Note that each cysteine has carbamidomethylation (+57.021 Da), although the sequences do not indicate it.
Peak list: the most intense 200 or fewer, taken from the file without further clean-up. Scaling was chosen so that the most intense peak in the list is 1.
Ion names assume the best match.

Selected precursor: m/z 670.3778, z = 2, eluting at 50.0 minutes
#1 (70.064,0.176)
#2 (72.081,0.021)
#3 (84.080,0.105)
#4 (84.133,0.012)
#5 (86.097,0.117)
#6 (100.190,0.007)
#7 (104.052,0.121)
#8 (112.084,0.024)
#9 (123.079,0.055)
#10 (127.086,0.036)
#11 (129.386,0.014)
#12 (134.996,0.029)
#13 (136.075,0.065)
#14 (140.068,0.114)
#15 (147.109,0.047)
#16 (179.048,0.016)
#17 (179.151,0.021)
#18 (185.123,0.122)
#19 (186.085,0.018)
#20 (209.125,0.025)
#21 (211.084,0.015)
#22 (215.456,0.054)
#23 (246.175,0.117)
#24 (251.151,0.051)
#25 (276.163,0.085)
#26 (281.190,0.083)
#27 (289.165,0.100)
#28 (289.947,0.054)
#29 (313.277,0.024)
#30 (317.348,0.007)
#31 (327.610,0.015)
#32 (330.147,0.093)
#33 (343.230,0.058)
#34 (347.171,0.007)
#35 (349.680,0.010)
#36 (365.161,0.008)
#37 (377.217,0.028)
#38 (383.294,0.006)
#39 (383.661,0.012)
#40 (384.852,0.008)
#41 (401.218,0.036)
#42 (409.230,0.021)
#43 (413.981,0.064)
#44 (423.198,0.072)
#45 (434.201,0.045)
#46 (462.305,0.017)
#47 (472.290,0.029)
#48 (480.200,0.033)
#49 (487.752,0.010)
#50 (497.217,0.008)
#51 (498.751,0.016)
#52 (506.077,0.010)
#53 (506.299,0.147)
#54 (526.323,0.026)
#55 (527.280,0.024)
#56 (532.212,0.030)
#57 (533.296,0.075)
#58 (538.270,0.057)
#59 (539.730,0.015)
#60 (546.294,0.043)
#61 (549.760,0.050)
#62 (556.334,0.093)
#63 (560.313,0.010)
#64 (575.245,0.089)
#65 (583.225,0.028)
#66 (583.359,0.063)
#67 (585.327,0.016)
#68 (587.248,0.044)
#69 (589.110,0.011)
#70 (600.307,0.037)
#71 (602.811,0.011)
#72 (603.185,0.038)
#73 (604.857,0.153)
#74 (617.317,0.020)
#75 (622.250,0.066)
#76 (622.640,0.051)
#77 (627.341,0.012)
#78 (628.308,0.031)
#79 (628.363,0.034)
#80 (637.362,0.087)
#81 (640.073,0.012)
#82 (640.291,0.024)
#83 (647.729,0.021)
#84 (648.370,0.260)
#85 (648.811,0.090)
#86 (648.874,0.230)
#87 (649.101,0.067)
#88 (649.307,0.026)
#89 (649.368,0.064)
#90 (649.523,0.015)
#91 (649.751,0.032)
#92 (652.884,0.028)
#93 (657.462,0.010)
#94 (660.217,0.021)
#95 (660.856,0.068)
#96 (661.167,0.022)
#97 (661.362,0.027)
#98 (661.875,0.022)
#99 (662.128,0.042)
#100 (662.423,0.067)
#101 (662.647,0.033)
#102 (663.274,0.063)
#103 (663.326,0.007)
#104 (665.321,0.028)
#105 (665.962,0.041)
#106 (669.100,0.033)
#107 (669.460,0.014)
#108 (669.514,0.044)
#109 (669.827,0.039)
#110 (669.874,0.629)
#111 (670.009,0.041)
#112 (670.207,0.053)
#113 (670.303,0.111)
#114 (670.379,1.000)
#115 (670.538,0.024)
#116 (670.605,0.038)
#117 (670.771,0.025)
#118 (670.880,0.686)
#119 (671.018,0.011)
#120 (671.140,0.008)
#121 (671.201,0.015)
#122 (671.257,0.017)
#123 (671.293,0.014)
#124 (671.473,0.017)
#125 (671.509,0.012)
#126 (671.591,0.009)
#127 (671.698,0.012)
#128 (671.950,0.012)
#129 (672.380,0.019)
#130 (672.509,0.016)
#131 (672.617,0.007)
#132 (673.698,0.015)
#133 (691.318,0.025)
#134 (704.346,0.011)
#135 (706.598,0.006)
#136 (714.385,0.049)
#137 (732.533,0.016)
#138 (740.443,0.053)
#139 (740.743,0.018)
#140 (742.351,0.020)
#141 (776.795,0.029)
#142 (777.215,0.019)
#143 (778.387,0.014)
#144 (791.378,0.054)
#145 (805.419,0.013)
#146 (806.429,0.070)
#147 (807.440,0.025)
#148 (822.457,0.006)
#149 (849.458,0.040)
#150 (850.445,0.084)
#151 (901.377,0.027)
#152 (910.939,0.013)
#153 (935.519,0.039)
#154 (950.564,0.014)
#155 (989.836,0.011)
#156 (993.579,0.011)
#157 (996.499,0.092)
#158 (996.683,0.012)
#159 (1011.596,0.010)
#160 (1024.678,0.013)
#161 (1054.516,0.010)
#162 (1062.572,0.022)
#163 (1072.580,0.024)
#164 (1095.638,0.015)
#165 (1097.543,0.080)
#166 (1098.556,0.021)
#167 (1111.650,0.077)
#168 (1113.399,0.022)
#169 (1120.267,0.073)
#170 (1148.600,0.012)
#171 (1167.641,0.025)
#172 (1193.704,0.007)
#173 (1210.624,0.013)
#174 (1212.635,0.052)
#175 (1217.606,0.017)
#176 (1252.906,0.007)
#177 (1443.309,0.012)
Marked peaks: 276.163 y2 +TR, 377.217 y3 +T, 740.443 y6 +LHI, 1111.650 y9 +TK(carb)V, 556.334 y9^2+, 604.857 y10^2+ +P, 330.147 b3 +MPT, 600.307 b5 +K(carb)V, 850.445 b7 +LH, 472.290 y4-H2O, 993.579 y8-NH3, 1148.600 b10-NH3, 822.457 a7, 661.875 parent-NH3^2+, 670.379 parent^2+, 70.064 immonium P, 72.081 immonium V, 86.097 immonium L/I, 104.052 immonium M
Ranking:
1) MPTK(carb)VLHITTR (confidence 0.60)
Measured neutral mass: 1338.741 Da

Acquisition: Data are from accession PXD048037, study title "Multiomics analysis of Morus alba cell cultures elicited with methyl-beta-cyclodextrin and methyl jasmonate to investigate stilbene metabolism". Taxon: Morus alba. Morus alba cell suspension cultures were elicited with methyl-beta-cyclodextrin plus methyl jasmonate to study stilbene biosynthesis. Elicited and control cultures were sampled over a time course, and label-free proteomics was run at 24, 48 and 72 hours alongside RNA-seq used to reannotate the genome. Experimental condition: material: suspension culture cells; extract: total protein, phenol extraction, tryptic digest. Digestion protease: trypsin. Recorded with CID fragmentation (instrument: 6550 iFunnel Q-TOF LC/MS).